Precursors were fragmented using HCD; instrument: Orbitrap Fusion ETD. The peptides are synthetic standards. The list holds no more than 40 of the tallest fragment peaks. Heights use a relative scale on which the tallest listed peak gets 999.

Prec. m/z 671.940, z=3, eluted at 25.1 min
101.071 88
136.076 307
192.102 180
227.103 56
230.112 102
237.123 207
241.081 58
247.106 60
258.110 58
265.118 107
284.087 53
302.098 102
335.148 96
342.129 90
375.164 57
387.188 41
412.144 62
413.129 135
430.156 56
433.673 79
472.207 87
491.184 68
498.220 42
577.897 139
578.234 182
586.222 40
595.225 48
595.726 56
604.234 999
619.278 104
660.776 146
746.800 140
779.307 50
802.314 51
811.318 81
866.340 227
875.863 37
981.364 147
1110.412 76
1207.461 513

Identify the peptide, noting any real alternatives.
  YTQEGDIPEDSC[Carbamidomethyl]FHC[Carbamidomethyl]R: 0.99

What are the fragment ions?
335.148 [y2], 472.207 [y3], 619.278 [y4], 779.307 [y5], 866.340 [y6], 433.673 [y6++], 981.364 [y7], 491.184 [y7++], 1110.412 [y8], 1207.461 [y9], 604.234 [y9++], 660.776 [y10++], 746.800 [y12++], 811.318 [y13++], 265.118 [b2], 595.225 [y9-H2O++], 595.726 [y9-NH3++], 802.314 [y13-H2O++], 247.106 [b2-H2O], 375.164 [b3-H2O], 237.123 [a2], 227.103 [int PE], 230.112 [int TQ], 258.110 [int QE], 284.087 [int EGD-H2O], 302.098 [int EGD], 342.129 [int PED], 430.156 [int QEGD], 101.071 [imm. Q], 136.076 [imm. Y]

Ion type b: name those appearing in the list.
b2.

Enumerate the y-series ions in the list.
y2, y3, y4, y5, y6, y7, y8, y9, y10, y12 and y13.

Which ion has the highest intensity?
The signal at m/z 604.234 is annotated y9++: the last 9 residues (PEDSCFHCR), charge 2+.